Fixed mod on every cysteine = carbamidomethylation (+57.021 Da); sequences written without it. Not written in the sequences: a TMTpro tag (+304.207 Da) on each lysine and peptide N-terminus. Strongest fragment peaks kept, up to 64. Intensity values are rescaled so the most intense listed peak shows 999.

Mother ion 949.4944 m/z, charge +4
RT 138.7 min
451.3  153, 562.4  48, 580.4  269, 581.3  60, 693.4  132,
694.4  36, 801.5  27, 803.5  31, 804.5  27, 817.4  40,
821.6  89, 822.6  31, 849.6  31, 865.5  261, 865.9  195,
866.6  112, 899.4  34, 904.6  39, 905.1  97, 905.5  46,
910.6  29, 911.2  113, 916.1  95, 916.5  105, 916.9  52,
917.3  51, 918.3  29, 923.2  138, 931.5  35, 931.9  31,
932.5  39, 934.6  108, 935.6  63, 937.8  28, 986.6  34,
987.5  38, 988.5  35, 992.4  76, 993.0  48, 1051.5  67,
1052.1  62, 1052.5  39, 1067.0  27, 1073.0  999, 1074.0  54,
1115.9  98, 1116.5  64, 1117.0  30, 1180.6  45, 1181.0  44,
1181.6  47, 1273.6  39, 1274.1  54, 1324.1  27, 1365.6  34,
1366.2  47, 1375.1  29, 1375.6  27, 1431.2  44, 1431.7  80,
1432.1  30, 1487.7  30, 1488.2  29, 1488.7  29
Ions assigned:
451.3  y1
562.4  y2-H2O
580.4  y2
581.3  y2 iso1
693.4  y3
694.4  y3 iso1
803.5  y4-H2O
821.6  y4
822.6  y4 iso1
865.5  b12 2+
905.1  b13-H2O 2+
916.5  y5-H2O
934.6  y5
935.6  y5 iso1
987.5  b14 2+
1051.5  b15 2+
1180.6  b17 2+
1273.6  b19 2+
1324.1  b20 2+
1431.2  b22 2+
1487.7  b23 2+
Best candidate: ELNTLCSELHVEPFQEEGETTILQLEK, very high, 99%
Modifications: only the fixed ones
Elemental formula: C154[13C]14H270N36[15N]4O56S
Mass error: -2.5 ppm
Backbone bonds with an ion: 11 of 26
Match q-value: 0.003
Protein match: Protein regulator of cytokinesis 1 (PRC1, O43663)
Residues the ladder does not order: E1-E12, P13-F14, G18-E19, T21-I22

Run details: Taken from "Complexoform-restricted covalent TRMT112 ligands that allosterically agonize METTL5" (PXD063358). Organism of origin: Homo sapiens. Conditions of this sample: strain: Ramos; material: cells; extract: streptavidin enrichment of probe-labelled proteins (protein-directed ABPP); method: TMT multiplex, MS3, Orbitrap; multiplexed conditions: DMSO or competitors FWG-1A, FWG-1B, FWG-2A, FWG-2B (50 µM, 3 h) followed by alkyne probes FWG-3A, FWG-3B, FWG-4A, FWG-4B (10 µM, 1 h); fraction: 06. The digestion used trypsin. The fragments were produced by CID. Fragments were measured at unit resolution, so match them within 0.5 m/z.